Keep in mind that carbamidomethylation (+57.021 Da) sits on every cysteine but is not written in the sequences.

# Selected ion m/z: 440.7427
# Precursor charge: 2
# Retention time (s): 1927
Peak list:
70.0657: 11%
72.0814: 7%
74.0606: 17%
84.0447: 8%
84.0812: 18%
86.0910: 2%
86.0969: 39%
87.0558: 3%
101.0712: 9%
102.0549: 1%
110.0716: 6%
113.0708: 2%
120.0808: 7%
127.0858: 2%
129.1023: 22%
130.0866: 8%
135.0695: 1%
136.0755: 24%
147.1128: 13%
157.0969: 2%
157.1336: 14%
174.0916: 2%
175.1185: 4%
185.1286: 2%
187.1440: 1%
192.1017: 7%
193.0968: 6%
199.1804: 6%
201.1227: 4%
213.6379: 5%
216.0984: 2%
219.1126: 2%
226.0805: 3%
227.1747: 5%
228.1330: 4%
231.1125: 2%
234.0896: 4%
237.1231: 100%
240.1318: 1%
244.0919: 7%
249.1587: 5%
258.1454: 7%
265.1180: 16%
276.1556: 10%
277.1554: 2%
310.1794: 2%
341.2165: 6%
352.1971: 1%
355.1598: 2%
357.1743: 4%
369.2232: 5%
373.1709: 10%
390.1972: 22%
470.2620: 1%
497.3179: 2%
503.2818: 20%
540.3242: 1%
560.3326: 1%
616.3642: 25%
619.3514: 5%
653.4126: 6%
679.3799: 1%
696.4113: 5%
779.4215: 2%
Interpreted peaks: 74.0606 [a1+] | 84.0447 [imm(E-H2O)] | 84.0812 [imm(K-NH3)] | 86.0969 [imm(L/I)] | 87.0558 [imm(N)] | 102.0549 [imm(E)] | 129.1023 [y1-H2O+] | 130.0866 [y1-NH3+] | 136.0755 [imm(Y)] | 147.1128 [y1+] | 199.1804 [int. II-CO] | 216.0984 [int. NE-CO] | 226.0805 [int. NE-H2O] | 227.1747 [int. II] | 228.1330 [int. IN] | 237.1231 [a2+] | 244.0919 [int. NE] | 249.1587 [int. YI-CO] | 258.1454 [y2-H2O+] | 265.1180 [b2+] | 276.1556 [y2+] | 277.1554 [int. YI] | 341.2165 [int. IIN] | 357.1743 [int. INE] | 373.1709 [y3-NH3+] | 390.1972 [y3+] | 470.2620 [int. IINE] | 503.2818 [y4+] | 616.3642 [y5+] | 779.4215 [y6+]
Suggested sequence: TYIINEK
Chance of being right: 99%
Mods: none | Molecular formula: C40H65N9O13 | Share of listed intensity explained: 75% | Order not shown by the fragments: none

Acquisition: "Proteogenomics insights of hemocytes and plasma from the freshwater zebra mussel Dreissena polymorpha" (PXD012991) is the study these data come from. The sample under study is from Dreissena polymorpha. The enzyme used for digestion was trypsin. Data acquired on Q Exactive.